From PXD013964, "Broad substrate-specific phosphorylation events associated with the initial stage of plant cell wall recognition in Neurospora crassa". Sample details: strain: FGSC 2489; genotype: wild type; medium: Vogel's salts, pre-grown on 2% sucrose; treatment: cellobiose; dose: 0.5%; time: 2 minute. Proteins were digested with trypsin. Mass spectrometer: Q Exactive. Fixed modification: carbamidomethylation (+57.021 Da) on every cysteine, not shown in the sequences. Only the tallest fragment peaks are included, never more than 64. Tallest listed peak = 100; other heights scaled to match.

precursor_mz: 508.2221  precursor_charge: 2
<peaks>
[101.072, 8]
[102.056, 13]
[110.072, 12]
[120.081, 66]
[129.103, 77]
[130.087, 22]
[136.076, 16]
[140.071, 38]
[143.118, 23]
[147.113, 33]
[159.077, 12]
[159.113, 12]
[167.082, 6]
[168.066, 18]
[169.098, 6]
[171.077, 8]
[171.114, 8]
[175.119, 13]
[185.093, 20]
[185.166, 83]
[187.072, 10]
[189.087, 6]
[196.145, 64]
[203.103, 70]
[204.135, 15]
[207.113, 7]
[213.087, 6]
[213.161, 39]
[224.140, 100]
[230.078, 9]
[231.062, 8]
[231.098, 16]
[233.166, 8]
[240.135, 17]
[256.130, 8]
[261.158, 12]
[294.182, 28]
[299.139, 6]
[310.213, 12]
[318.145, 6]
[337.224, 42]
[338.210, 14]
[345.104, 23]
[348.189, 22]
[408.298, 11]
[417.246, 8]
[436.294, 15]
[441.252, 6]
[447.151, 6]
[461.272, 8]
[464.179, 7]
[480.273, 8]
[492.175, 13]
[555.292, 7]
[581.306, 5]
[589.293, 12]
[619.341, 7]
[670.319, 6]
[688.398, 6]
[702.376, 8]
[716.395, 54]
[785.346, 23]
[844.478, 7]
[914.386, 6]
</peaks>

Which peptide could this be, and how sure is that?
TEDDNFFK (prob. 99%)

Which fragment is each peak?
ion	m/z
imm(E)	102.056
imm(F)	120.081
y(1)-H2O	129.103
y(1)-NH3	130.087
y(1)	147.113
a(2)	203.103
b(2)-H2O	213.087
b(2)	231.098
y(2)	294.182
int(DDN)	345.104
y(3)	441.252
int(DDNF)	492.175
y(4)	555.292
y(5)	670.319
y(6)	785.346
y(7)	914.386

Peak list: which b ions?
b2.

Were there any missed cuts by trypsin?
No missed cleavages.

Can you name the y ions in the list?
y1, y2, y3, y4, y5, y6 and y7.

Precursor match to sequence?
Expected m/z 508.2220; deviation +0.2 ppm.